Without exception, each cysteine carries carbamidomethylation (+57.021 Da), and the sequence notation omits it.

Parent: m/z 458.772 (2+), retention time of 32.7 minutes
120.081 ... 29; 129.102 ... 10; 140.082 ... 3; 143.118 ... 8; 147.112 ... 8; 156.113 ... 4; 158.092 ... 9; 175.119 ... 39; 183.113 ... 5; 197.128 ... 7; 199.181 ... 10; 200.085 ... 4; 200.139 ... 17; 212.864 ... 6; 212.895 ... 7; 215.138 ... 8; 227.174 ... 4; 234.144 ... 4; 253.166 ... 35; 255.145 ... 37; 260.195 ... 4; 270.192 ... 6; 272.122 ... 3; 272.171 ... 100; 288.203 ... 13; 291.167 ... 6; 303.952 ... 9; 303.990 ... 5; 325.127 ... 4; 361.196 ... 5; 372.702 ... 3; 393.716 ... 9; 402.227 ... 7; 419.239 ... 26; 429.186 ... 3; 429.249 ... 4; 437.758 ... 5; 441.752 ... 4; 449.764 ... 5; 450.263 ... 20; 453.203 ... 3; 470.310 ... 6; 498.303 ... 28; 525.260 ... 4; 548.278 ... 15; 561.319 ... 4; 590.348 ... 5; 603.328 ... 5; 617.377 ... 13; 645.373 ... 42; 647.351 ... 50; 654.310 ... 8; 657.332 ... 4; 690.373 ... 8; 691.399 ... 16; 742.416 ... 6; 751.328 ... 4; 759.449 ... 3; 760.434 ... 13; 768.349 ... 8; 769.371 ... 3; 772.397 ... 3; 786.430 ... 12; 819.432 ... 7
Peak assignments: y1 +R (175.119), y2 +P (272.171), y3 +F (419.239), y4 +E (548.278), y5 +V (647.351), y6^2 +R (402.227), b2 +LR (270.192), b4 +VE (498.303), b5 +F (645.373), b6 +P (742.416), y1-17 (158.092), y2-17 (255.145), y6-17 (786.430), y6-17^2 (393.716), b2-17 (253.166), a4 (470.310), a5 (617.377), precursor-18^2 (449.764), precursor-17^2 (450.263), F immonium (120.081)
Peptide: LRVEFPR
Match probability: 99%
Also possible: none close
PTMs: none; Chemical formula: C42H69N13O10; Calculated monoisotopic mass: 915.5290 Da; Cleavages seen: 6 of 6

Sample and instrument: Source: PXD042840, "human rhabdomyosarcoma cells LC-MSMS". In terms of species, the sample is from Homo sapiens. Sample conditions: strain: RD cell line; EV-A71 strain H; material: cells; medium: DMEM with 2% FBS; treatment: EV-A71 infection + vehicle (PBS); dose: MOI 0.01; time: 24 h. The proteins had been digested by trypsin. The mass spectrometer used was Q Exactive HF, with HCD as the fragmentation method.